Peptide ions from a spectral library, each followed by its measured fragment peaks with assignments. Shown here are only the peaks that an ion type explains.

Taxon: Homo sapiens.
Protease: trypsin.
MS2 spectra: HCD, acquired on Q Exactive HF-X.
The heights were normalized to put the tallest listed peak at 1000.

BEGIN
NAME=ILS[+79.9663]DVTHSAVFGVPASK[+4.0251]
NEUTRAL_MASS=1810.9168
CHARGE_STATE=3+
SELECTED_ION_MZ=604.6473
m/z (Th)     I            Annotation
220.160      54           y2-H2O
227.176      132          b2
238.171      205          y2
239.115      34           int. TH
256.130      108          int. PAS
304.166      25           int. VFG
309.208      51           y3
388.249      88           y4-H2O
406.261      1000         y4
458.203      33           b8-H2O^2
505.330      35           y5
543.306      38           y11-H2O^2
552.315      85           y11^2
562.352      180          y6
602.836      38           y12^2
652.373      30           y13^2
709.419      255          y7
744.394      239          y15-H3PO4^2
793.385      89           y15^2
800.935      282          y16-H3PO4^2
808.490      93           y8
879.523      108          y9
906.470      56           b9-H3PO4
966.557      157          y10
1004.449     36           b9
1005.532     43           b10-H3PO4
1103.624     63           y11
1204.655     35           y12
END
P(correct): 0.99